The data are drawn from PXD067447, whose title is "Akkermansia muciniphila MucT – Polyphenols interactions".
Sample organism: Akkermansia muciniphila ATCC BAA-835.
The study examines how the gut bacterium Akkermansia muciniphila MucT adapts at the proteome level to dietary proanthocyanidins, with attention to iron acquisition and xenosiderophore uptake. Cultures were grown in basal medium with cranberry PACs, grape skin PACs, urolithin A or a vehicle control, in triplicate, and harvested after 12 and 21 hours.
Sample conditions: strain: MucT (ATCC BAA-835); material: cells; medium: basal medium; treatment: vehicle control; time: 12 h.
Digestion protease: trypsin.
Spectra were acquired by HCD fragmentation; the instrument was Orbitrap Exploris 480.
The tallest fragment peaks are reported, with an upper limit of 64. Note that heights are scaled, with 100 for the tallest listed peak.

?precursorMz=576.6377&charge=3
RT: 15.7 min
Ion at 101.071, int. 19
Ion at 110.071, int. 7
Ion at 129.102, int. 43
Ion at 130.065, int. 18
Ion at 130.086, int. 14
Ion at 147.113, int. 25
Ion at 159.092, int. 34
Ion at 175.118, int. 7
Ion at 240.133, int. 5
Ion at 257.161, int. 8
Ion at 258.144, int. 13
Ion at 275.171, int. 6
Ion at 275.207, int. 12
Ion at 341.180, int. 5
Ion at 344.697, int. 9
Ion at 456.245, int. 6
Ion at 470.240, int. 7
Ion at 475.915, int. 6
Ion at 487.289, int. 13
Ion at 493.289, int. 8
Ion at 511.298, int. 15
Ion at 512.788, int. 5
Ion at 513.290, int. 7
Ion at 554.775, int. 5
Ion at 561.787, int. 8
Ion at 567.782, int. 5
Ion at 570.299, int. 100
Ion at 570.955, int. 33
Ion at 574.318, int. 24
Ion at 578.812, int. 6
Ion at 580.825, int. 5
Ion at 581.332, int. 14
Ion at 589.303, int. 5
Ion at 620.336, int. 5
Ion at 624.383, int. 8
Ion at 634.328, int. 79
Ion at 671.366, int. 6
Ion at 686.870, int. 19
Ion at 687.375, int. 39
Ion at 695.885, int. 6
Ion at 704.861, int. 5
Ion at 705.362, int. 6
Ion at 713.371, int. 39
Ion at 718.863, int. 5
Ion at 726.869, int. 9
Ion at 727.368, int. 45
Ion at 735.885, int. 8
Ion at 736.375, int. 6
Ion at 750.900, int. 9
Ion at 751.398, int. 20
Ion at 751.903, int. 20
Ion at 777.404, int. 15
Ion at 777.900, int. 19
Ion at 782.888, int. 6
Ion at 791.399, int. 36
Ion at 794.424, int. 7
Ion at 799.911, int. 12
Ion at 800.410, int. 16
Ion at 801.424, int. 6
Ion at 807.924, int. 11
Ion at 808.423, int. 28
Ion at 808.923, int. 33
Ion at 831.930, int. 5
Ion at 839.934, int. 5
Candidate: RQLNRENLDQWQK - near certain
Mods: none
Calculated mass: 1726.8863 Da
Explained intensity: 55%
Organism: Akkermansia muciniphila
Labelled peaks: 101.071: imm. Q, 129.102: y1-H2O, 130.086: y1-NH3, 147.113: y1, 159.092: imm. W, 257.161: y2-H2O, 258.144: y2-NH3, 275.171: y2, 456.245: b7++, 512.788: b8++, 561.787: b9-NH3++, 570.299: b9++, 570.955: parent-NH3+++, 589.303: y4, 634.328: b10++, 713.371: y11-H2O++, 718.863: b11-NH3++, 727.368: b11++, 777.404: y12-H2O++, 777.900: y12-H2O++ isotope, 782.888: b12-NH3++, 791.399: b12++
Likely co-fragmented peptide: RPAVSLPGRPEPDQNISPDKK (4+), giving 275.207: y2, 487.289: y4, 511.298: b5, 574.318: y5, 624.383: b6